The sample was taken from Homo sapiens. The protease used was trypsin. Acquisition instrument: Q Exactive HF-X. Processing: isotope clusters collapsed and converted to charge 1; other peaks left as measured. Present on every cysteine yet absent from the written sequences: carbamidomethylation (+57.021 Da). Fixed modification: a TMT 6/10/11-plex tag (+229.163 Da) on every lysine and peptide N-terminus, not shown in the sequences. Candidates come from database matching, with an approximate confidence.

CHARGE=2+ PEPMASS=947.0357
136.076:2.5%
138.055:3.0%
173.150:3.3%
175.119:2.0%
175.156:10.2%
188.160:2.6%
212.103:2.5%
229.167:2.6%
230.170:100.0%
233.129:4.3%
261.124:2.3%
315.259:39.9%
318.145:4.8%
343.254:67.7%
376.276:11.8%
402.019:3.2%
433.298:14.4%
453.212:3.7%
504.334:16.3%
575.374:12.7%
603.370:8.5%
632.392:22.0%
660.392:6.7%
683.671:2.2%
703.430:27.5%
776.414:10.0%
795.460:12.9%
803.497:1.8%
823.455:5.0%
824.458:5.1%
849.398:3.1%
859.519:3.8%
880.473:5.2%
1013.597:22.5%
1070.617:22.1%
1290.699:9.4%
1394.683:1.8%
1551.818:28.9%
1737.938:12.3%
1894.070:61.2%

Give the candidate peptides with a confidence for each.
1) LPYGYGPGGVAGAAGK (confidence 0.99)

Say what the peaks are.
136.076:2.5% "immonium Y"
138.055:3.0% "?"
173.150:3.3% "?"
175.119:2.0% "?"
175.156:10.2% "?"
188.160:2.6% "?"
212.103:2.5% "int(GPG)"
229.167:2.6% "?"
230.170:100.0% "intact tag"
233.129:4.3% "int(PY-28)"
261.124:2.3% "int(PY)"
315.259:39.9% "a1"
318.145:4.8% "int(PYG)"
343.254:67.7% "b1"
376.276:11.8% "y1"
402.019:3.2% "?"
433.298:14.4% "y2"
453.212:3.7% "?"
504.334:16.3% "y3"
575.374:12.7% "y4"
603.370:8.5% "b3"
632.392:22.0% "y5"
660.392:6.7% "b4"
683.671:2.2% "?"
703.430:27.5% "y6"
776.414:10.0% "?"
795.460:12.9% "a5"
803.497:1.8% "?"
823.455:5.0% "b5"
824.458:5.1% "b5 13C"
849.398:3.1% "?"
859.519:3.8% "y8"
880.473:5.2% "b6"
1013.597:22.5% "y10"
1070.617:22.1% "y11"
1290.699:9.4% "y13"
1394.683:1.8% "?"
1551.818:28.9% "?"
1737.938:12.3% "?"
1894.070:61.2% "?"